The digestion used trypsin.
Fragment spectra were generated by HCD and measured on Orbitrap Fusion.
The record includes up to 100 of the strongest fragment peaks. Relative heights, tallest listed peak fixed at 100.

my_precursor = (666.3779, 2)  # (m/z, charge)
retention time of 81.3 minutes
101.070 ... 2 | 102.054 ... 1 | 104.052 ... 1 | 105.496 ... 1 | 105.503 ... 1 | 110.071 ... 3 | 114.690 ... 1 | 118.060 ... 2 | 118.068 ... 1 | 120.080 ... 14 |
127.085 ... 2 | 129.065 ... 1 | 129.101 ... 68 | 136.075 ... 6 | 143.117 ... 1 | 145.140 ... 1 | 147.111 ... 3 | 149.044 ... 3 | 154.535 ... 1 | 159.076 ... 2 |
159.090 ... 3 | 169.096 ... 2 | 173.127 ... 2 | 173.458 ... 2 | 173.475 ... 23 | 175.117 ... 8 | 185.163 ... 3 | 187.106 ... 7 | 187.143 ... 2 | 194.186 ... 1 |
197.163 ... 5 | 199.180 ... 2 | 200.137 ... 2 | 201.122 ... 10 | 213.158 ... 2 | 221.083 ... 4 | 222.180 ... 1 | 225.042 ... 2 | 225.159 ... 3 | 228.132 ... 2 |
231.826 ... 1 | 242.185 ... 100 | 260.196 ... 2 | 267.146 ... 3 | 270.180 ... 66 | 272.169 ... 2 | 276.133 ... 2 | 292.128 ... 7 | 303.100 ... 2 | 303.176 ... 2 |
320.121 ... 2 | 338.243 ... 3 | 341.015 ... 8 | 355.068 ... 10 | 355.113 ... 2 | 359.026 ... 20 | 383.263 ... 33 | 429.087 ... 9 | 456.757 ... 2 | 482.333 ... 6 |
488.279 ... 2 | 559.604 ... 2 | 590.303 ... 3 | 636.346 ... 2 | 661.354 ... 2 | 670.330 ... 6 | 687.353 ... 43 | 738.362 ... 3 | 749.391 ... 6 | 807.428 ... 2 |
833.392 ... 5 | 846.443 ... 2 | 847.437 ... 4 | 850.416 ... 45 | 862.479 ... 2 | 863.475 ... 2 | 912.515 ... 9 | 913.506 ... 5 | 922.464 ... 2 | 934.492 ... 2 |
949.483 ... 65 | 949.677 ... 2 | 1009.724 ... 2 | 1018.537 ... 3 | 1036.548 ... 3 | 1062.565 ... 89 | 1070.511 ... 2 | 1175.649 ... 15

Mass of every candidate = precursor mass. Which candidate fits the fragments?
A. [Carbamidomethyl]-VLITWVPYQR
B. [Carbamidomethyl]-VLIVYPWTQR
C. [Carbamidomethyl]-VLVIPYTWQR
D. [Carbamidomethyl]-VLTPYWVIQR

Candidate B, [Carbamidomethyl]-VLIVYPWTQR. Matched b and y ions stand at 7 for A, 11 for B, 8 for C and 5 for D.

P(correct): 0.85
Interpreted peaks: 101.070 -> Imm-Q; 129.101 -> a1; 136.075 -> Imm-Y; 159.090 -> Imm-W; 175.117 -> y1; 185.163 -> int IV-28; 213.158 -> int IV; 242.185 -> a2; 270.180 -> b2; 303.176 -> y2; 383.263 -> b3; 482.333 -> b4; 590.303 -> y4; 670.330 -> y5-17; 687.353 -> y5; 833.392 -> y6-17; 850.416 -> y6; 949.483 -> y7; 1062.565 -> y8; 1175.649 -> y9